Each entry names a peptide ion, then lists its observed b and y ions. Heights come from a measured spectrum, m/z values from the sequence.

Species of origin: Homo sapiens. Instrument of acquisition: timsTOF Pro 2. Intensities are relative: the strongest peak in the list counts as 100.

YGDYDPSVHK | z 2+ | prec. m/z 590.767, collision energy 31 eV
284.17 9 y2
336.12 71 b3
470.27 44 y4
567.32 100 y5
614.21 41 b5
682.35 23 y6
845.42 17 y7
960.44 17 y8
1017.46 17 y9

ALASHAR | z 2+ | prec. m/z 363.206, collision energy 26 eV
246.16 57 y2
256.17 24 b3
383.21 44 y3
470.25 60 y4
480.26 26 b5
541.28 100 y5
654.37 20 y6

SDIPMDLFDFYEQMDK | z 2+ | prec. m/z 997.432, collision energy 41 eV
544.24 82 b5
650.28 100 y5
659.27 39 b6
772.35 82 b7
919.42 40 b8
960.41 16 y7
1075.44 18 y8
1181.52 18 b10
1222.51 16 y9

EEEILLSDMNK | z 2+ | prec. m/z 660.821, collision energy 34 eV
259.09 31 b2
388.14 58 b3
392.20 25 y3
501.22 41 b4
507.22 21 y4
594.26 81 y5
614.30 42 b5
707.34 75 y6
727.39 35 b6
820.42 100 y7
929.45 23 b8
933.51 41 y8
1062.55 10 y9

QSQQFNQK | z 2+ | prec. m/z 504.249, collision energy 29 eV
216.10 47 b2
275.17 30 y2
344.16 37 b3
389.21 7 y3
472.22 39 b4
536.28 100 y4
664.34 59 y5
733.33 35 b6
792.40 13 y6
861.38 22 b7
879.43 54 y7